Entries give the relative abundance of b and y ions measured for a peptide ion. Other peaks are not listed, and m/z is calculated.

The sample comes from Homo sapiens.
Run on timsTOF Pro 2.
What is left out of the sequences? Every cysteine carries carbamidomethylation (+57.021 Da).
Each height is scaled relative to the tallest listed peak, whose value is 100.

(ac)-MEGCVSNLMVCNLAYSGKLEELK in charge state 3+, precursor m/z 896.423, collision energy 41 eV
- 762.890 (100%) (y13^2)
- 991.508 (84%) (y17^2)
- 533.793 (66%) (y9^2)
- 408.745 (59%) (y7^2)
- 1084.558 (58%) (y19^2)
- 174.058 (51%) (b1)
- 360.122 (50%) (b3)
- 452.261 (48%) (y8^2)
- 877.944 (45%) (y15^2)
- 812.424 (40%) (y14^2)
- 933.380 (40%) (b8)
- 934.486 (40%) (y16^2)
- 759.461 (37%) (y6)
- 303.101 (35%) (b2)
- 1064.421 (35%) (b9)
- 389.239 (23%) (y3)
- 1035.024 (23%) (y18^2)
- 1364.742 (23%) (y12)
- 1193.084 (22%) (y21^2)
- 903.515 (21%) (y8)
- 631.366 (20%) (y5)
- 1524.773 (20%) (y13)
- 1066.578 (19%) (y9)
- 569.311 (18%) (y10^2)
- 1137.615 (10%) (y10)
- 518.282 (8%) (y4)
- 520.153 (8%) (b4)
- 619.221 (8%) (b5)

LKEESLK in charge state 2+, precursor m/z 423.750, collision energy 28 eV
- 605.314 (100%) (y5)
- 347.229 (46%) (y3)
- 587.304 (38%) (b5)
- 733.409 (35%) (y6)
- 500.271 (21%) (b4)
- 371.229 (20%) (b3)
- 476.271 (18%) (y4)
- 242.186 (16%) (b2)
- 700.388 (6%) (b6)

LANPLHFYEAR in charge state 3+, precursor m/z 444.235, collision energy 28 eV
- 685.330 (100%) (y5)
- 538.262 (57%) (y4)
- 411.698 (53%) (y6^2)
- 822.389 (50%) (y6)
- 935.473 (50%) (y7)
- 516.767 (40%) (y8^2)
- 175.119 (40%) (y1)
- 468.240 (40%) (y7^2)
- 246.156 (26%) (y2)
- 1032.526 (18%) (y8)

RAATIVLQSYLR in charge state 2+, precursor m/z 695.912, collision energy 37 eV
- 400.230 (100%) (b4)
- 612.383 (92%) (b6)
- 779.441 (79%) (y6)
- 853.525 (79%) (b8)
- 725.467 (65%) (b7)
- 940.557 (65%) (b9)
- 1234.715 (64%) (y11)
- 1163.678 (55%) (y10)
- 451.266 (38%) (y3)
- 538.298 (36%) (y4)
- 666.357 (32%) (y5)
- 991.594 (17%) (y8)
- 1216.705 (17%) (b11)
- 878.509 (15%) (y7)

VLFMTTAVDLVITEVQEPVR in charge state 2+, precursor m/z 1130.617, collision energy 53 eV
- 1397.763 (100%) (y12)
- 957.500 (88%) (y8)
- 1169.652 (87%) (y10)
- 371.240 (82%) (y3)
- 1070.584 (72%) (y9)
- 856.452 (58%) (y7)
- 727.410 (57%) (y6)
- 764.401 (48%) (b7)
- 628.341 (42%) (y5)
- 978.496 (31%) (b9)
- 491.269 (30%) (b4)
- 1190.649 (28%) (b11)
- 360.228 (24%) (b3)
- 1496.832 (23%) (y13)
- 592.316 (16%) (b5)
- 500.283 (14%) (y4)
- 1091.581 (13%) (b10)
- 1282.737 (13%) (y11)
- 1567.869 (12%) (y14)
- 863.470 (11%) (b8)
- 1303.733 (11%) (b12)

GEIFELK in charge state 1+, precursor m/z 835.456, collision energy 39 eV
- 576.266 (100%) (b5)
- 300.155 (83%) (b3)
- 536.308 (76%) (y4)
- 649.392 (76%) (y5)
- 447.224 (61%) (b4)
- 389.239 (59%) (y3)
- 260.197 (53%) (y2)
- 689.350 (47%) (b6)

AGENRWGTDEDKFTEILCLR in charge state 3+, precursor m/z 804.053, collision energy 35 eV
- 561.318 (100%) (y4)
- 674.402 (72%) (y5)
- 804.358 (57%) (b14^2)
- 904.492 (49%) (y7)
- 1231.497 (48%) (b11)
- 712.366 (44%) (y11^2)
- 714.332 (44%) (b6)
- 590.331 (37%) (y9^2)
- 981.963 (36%) (b17^2)
- 1294.682 (35%) (y10)
- 528.253 (31%) (b5)
- 1116.470 (31%) (b10)
- 526.284 (30%) (y8^2)
- 868.879 (30%) (b15^2)
- 616.252 (29%) (b11^2)
- 647.845 (26%) (y10^2)
- 803.444 (25%) (y6)
- 1051.560 (25%) (y8)
- 872.401 (23%) (b8)
- 288.203 (19%) (y2)
- 1179.655 (17%) (y9)
- 680.300 (15%) (b12^2)
- 925.421 (15%) (b16^2)
- 753.834 (14%) (b13^2)
- 771.353 (14%) (b7)
- 448.234 (13%) (y3)
- 769.880 (9%) (y12^2)
- 941.954 (7%) (y15^2)
- 987.428 (7%) (b9)
- 1359.592 (6%) (b12)

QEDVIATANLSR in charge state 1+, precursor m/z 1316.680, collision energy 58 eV
- 585.288 (100%) (b5)
- 1059.579 (87%) (y10)
- 661.363 (66%) (y6)
- 373.135 (51%) (b3)
- 944.552 (51%) (y9)

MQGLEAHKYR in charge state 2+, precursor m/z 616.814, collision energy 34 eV
- 973.521 (100%) (y8)
- 317.128 (60%) (b3)
- 674.373 (46%) (y5)
- 1101.580 (43%) (y9)
- 338.182 (34%) (y2)
- 803.416 (33%) (y6)
- 260.106 (31%) (b2)
- 630.292 (28%) (b6)
- 916.500 (23%) (y7)
- 603.336 (19%) (y4)

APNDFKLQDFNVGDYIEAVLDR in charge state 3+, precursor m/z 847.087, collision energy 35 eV
- 919.441 (100%) (b16^2)
- 489.766 (97%) (y8^2)
- 645.809 (92%) (b11^2)
- 545.235 (72%) (b5)
- 695.344 (67%) (b12^2)
- 625.325 (60%) (y11^2)
- 702.378 (54%) (y6)
- 1150.574 (54%) (y10)
- 502.298 (52%) (y4)
- 1019.481 (50%) (b18^2)
- 1389.680 (49%) (b12)
- 1093.552 (47%) (y9)
- 978.525 (43%) (y8)
- 1176.568 (42%) (b10)
- 815.462 (41%) (y7)
- 403.230 (40%) (y3)
- 1363.685 (40%) (y12)
- 573.336 (36%) (y5)
- 1290.611 (36%) (b11)
- 588.788 (34%) (b10^2)
- 1029.500 (33%) (b9)
- 398.167 (30%) (b4)
- 673.330 (30%) (b6)
- 983.963 (30%) (b17^2)
- 914.473 (26%) (b8)
- 723.854 (22%) (b13^2)
- 781.368 (21%) (b14^2)
- 515.254 (20%) (b9^2)
- 1071.547 (11%) (y18^2)
- 1129.060 (11%) (y19^2)
- 575.791 (10%) (y10^2)
- 1249.642 (10%) (y11)

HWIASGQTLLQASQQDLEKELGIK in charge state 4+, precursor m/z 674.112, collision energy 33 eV
- 694.375 (100%) (y12^2)
- 793.923 (94%) (y14^2)
- 652.320 (92%) (b6)
- 595.299 (90%) (b5)
- 430.302 (88%) (y4)
- 729.894 (77%) (y13^2)
- 994.510 (74%) (b9)
- 586.830 (64%) (y10^2)
- 780.379 (59%) (b7)
- 881.426 (58%) (b8)
- 441.217 (56%) (b8^2)
- 522.800 (48%) (y9^2)
- 650.859 (40%) (y11^2)
- 554.301 (39%) (b10^2)
- 559.345 (32%) (y5)
- 816.483 (31%) (y7)
- 850.465 (30%) (y15^2)
- 324.146 (26%) (b2)
- 929.567 (25%) (y8)
- 508.267 (23%) (b4)
- 687.440 (23%) (y6)
- 1172.652 (22%) (y10)
- 1044.594 (21%) (y9)
- 437.230 (14%) (b3)
- 761.394 (10%) (b14^2)
- 1107.595 (10%) (b10)